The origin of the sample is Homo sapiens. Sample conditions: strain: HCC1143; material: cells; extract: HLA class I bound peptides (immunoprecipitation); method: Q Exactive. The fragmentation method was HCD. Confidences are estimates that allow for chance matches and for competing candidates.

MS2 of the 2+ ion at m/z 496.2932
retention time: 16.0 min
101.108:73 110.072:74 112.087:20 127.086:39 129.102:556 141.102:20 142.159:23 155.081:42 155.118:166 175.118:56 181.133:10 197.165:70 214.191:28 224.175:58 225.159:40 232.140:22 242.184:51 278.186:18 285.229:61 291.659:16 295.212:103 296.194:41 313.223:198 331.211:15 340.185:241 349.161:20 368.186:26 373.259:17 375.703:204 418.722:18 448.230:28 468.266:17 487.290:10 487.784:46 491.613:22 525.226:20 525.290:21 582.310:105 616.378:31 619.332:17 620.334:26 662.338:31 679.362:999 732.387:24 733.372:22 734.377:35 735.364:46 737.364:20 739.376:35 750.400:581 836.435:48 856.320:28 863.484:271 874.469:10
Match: KLAPGGHVGR
Match probability: 0.99
Modified residues: none
Precursor error: -0.5 ppm
Cleavages seen: 9 of 9
Protein's organism: Homo sapiens
Precursor neutral mass: 990.572 Da
Residues whose order the peaks leave open: none
Ions assigned: 101.11 -> a1, 110.07 -> imm. H, 112.09 -> imm. R-NH3, 127.09 -> int. PG-CO, 155.08 -> int. PG, 175.12 -> y1, 214.19 -> a2, 224.18 -> b2-H2O, 225.16 -> b2-NH3, 232.14 -> y2, 242.18 -> b2, 285.23 -> a3, 291.66 -> y6^2, 295.21 -> b3-H2O, 296.19 -> b3-NH3, 313.22 -> b3, 331.21 -> y3, 340.19 -> y7^2, 349.16 -> int. PGGH, 375.70 -> y8^2, 448.23 -> int. PGGHV, 468.27 -> y4, 487.29 -> precursor-H2O^2, 487.78 -> precursor-NH3^2, 525.29 -> y5, 582.31 -> y6, 662.34 -> y7-NH3, 679.36 -> y7, 733.37 -> y8-NH3, 750.40 -> y8, 863.48 -> y9